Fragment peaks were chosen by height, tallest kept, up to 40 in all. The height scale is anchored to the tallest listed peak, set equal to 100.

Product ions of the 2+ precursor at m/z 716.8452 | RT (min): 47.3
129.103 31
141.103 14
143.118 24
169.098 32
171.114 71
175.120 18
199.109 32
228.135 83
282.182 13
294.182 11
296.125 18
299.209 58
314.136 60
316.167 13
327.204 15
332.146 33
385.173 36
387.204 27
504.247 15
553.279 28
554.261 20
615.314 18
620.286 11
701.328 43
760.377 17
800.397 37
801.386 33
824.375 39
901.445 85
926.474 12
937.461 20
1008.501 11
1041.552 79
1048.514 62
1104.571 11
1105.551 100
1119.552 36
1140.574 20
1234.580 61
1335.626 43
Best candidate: PTDAFTVFYSER (confidence 0.99)
PTMs: none; Calculated mass: 1431.6670 Da; Precursor error: +6.1 ppm; Share of listed intensity explained: 45%; Bonds covered: 9 of 11; Measured neutral mass: 1431.676 Da; Stretches of unproven order: Y9-E11
What each peak is: 171.114: a2 | 175.120: y1 | 199.109: b2 | 296.125: b3-H2O | 314.136: b3 | 385.173: b4 | 554.261: y4 | 701.328: y5 | 800.397: y6 | 901.445: y7 | 1048.514: y8 | 1119.552: y9 | 1234.580: y10 | 1335.626: y11

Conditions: Taxonomy: Homo sapiens. Fragmentation technique: HCD.